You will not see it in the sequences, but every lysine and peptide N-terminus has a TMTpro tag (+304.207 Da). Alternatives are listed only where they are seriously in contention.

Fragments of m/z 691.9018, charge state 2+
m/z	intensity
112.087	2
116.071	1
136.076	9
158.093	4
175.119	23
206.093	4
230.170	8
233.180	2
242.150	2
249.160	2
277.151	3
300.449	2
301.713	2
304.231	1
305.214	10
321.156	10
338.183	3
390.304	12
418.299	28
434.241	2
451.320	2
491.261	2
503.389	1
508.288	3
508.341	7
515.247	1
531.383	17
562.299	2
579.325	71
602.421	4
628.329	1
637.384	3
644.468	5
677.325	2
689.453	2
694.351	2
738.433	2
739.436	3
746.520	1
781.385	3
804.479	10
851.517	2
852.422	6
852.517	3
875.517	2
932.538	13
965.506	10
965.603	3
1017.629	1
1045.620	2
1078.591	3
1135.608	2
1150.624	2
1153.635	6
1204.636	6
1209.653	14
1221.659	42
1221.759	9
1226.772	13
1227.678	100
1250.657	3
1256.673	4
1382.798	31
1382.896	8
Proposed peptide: LLASDAGLYR 0.99
PTMs: only the fixed ones; Molecular formula: C56[13C]7H104N14[15N]2O18; Theoretical neutral mass: 1381.7890 Da; Error: +0.0 ppm; Backbone bonds with an ion: 9 of 9; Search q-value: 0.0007; Species: Homo sapiens
Fragment matches:
579.33,y5
1382.80,p
418.30,b1
175.12,y1
531.38,b2
932.54,b7
390.30,a1
965.51,y9
321.16,y2-17
305.21,tag ion
804.48,b5
136.08,imm Y
852.42,y8
602.42,b3
158.09,y1-17
338.18,y2
508.29,y4
781.39,y7
1045.62,b8
242.15,int AGL
694.35,y6
677.33,y6-17
562.30,y5-17
112.09,imm R-17
434.24,y3-17
875.52,b6
689.45,b4
491.26,y4-17
503.39,a2
1017.63,a8

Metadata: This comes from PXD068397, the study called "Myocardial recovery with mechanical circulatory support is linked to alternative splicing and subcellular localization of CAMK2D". Sample source (organism): Homo sapiens. Digestion enzyme: trypsin. MS instrument: Q Exactive HF-X. Multiply charged fragments may be listed at their singly charged m/z, since the data were charge-deconvoluted.